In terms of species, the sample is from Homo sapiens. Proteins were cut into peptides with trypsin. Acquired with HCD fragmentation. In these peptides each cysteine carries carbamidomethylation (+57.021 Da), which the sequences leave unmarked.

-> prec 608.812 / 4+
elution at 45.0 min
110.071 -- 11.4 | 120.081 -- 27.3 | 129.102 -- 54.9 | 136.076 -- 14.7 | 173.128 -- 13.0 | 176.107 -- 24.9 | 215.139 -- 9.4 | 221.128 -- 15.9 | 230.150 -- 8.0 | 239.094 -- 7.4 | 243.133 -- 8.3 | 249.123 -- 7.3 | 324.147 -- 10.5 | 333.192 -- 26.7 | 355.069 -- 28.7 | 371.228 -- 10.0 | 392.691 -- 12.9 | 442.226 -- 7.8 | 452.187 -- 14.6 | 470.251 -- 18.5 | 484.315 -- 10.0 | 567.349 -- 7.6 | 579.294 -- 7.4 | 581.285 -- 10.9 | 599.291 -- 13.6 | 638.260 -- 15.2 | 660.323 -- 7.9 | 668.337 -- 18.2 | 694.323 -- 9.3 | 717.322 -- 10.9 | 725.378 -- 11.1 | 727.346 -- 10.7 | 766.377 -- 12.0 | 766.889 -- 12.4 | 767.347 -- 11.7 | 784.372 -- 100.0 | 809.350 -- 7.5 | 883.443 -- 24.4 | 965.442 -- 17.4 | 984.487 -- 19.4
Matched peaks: 333.192 (y_2) | 470.251 (y_3) | 599.291 (y_4) | 727.346 (y_5) | 784.372 (y_6) | 392.691 (y_6^2+) | 883.443 (y_7) | 442.226 (y_7^2+) | 984.487 (y_8) | 249.123 (b_2) | 579.294 (b_5) | 694.323 (b_6) | 809.350 (b_7) | 965.442 (b_9) | 668.337 (b_12^2+) | 129.102 (y_1-18) | 581.285 (y_4-18) | 767.347 (y_6-17) | 766.889 (b_14-17^2+) | 221.128 (a_2) | 215.139 (internal LT) | 230.150 (internal TK) | 243.133 (internal EL) | 324.147 (internal HW) | 371.228 (internal KEL) | 452.187 (internal GQEH) | 484.315 (internal KELL) | 110.071 (imm. H) | 120.081 (imm. F)
Possible sequences:
1) FTKAMDDGVKELLTVGQEHWK, very strong
PTMs: none
Molecular formula: C109H170N28O33S
Theoretical neutral mass: 2431.2206 Da
Intensity explained: 77%
Cleavages seen: 13 of 20
Source protein: Sorting nexin-9 (SNX9, Q9Y5X1)
Organism: Homo sapiens
Measured neutral mass: 2431.219 Da
Order not fixed by the main ion series: F1-T2, K3-M5, G8-V9, K10-L12, W20-K21